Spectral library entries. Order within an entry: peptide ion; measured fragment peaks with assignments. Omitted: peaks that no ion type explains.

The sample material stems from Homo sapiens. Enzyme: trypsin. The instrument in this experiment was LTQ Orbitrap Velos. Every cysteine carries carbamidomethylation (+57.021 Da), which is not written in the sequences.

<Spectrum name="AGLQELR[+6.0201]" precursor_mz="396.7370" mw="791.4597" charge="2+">
<mz_array>84.045 86.097 101.072 102.055 129.066 164.113 181.140 242.150 277.197 294.223 423.265 551.324</mz_array>
<intensity_array>7 100 5 2 3 2 12 2 5 17 2 13</intensity_array>
<label>"imm(E-H2O)" "imm(L/I)" "a(2)" "imm(E)" "b(2)" "y(1)-NH3" "y(1)" "b(3)" "y(2)-NH3" "y(2)" "y(3)" "y(4)"</label>
</Spectrum>
Probability correct: 99%

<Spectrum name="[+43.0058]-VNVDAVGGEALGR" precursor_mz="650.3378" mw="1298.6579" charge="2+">
<mz_array>102.055 115.087 143.081 175.119 214.119 257.124 315.130 328.197 356.193 416.265 471.217 659.345 758.415 829.454 944.474</mz_array>
<intensity_array>26 100 89 31 56 94 22 17 22 24 16 96 20 23 84</intensity_array>
<label>"imm(E)" "a(1)" "b(1)" "y(1)" "NV internal" "b(2)" "GGEA internal" "a(3)" "b(3)" "y(4)" "b(4)" "y(7)" "y(8)" "y(9)" "y(10)"</label>
</Spectrum>
Probability correct: 90%